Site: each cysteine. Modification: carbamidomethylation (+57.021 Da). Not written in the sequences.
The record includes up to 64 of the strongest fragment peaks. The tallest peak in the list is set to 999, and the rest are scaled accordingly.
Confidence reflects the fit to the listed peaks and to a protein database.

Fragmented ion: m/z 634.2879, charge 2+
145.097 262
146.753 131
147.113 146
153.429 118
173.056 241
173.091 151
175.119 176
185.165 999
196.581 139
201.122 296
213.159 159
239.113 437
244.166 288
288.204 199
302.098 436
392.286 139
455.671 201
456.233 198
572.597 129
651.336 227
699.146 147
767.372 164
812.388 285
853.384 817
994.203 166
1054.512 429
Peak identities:
147.113  y1+ +K
651.336  y5+
173.056  b2+ +DG
302.098  b3+ +E
Match: DGEISDFLDEK
Estimated confidence: very strong
Calculated monoisotopic mass: 1266.5616 Da
Explained intensity: 15%
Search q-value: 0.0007
From protein: Glutaredoxin-related protein 5, mitochondrial (glrx-5, Q9XTU9)
Taxon: Caenorhabditis elegans
Neutral mass: 1266.561 Da

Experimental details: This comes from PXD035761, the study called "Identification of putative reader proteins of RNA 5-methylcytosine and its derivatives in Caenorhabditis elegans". The sample comes from Caenorhabditis elegans. Conditions of this sample: material: whole worm lysate, RNA bait pulldown; time: gravid adult; medium: NGM plates with E. coli HB101. The peptides come from proteins digested with trypsin. Acquired on Q Exactive. The software merged each recognised isotope cluster into one peak at charge 1.